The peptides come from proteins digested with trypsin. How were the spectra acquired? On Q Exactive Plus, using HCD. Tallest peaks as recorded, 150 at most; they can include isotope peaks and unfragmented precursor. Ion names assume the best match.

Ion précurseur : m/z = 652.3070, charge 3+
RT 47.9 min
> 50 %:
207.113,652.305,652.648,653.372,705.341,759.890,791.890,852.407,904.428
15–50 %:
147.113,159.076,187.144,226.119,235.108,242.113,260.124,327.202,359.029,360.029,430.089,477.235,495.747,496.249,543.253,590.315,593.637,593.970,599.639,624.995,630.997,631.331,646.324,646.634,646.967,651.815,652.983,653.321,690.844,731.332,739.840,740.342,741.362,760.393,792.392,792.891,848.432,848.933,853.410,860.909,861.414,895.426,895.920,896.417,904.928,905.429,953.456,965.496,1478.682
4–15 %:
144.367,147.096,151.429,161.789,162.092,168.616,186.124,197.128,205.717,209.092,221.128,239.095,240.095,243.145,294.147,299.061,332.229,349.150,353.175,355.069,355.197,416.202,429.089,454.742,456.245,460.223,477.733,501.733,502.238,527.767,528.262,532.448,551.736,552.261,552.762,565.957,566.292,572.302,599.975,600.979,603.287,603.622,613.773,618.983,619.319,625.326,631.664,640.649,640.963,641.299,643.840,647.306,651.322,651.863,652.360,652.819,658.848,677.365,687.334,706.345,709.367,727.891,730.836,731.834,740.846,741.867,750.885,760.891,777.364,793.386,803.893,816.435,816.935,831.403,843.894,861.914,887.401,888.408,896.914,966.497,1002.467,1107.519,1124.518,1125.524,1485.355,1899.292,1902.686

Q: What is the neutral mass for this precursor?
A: 1953.899 Da, which is the difference m/z − 1.00728 multiplied by 3.

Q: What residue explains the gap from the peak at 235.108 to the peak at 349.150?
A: The gap comes to 114.042. The residue that fits is asparagine (N), residue mass 114.043.

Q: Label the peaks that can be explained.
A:
147.113  y1
186.124  internal-GK
207.113  a2
226.119  internal-PQ
235.108  b2
243.145  internal-NK
332.229  y3
349.150  b3
353.175  y6++
416.202  b7++
460.223  b4-NH3
477.235  y8++
477.733  y8++ isotope
501.733  b9++
502.238  b9++ isotope
543.253  b10-H2O++
552.261  b10++
552.762  b10++ isotope
572.302  y5-H2O
590.315  y5
603.287  y16+++
603.622  y16+++ isotope
646.634  parent-NH3+++
646.967  parent-NH3+++ isotope
647.306  parent-NH3+++ 2nd isotope
652.305  parent+++
687.334  y6-H2O
705.341  y6
706.345  y6 isotope
730.836  y13-H2O++
731.332  y13-NH3++
731.834  y13-NH3++ isotope
739.840  y13++
740.342  y13++ isotope
740.846  y13++ 2nd isotope
803.893  y14++
831.403  b7
852.407  y7
853.410  y7 isotope
860.909  y15++
861.414  y15++ isotope
861.914  y15++ 2nd isotope
895.426  y16-H2O++
895.920  y16-H2O++ isotope
896.417  y16-H2O++ 2nd isotope
896.914  y16-H2O++ 3rd isotope
904.428  y16++
904.928  y16++ isotope
905.429  y16++ 2nd isotope
953.456  y8
1002.467  b9
1124.518  y10
1125.524  y10 isotope
1478.682  y13

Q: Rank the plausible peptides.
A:
#1 FSNKPQEGNTFDEEGKK	0.99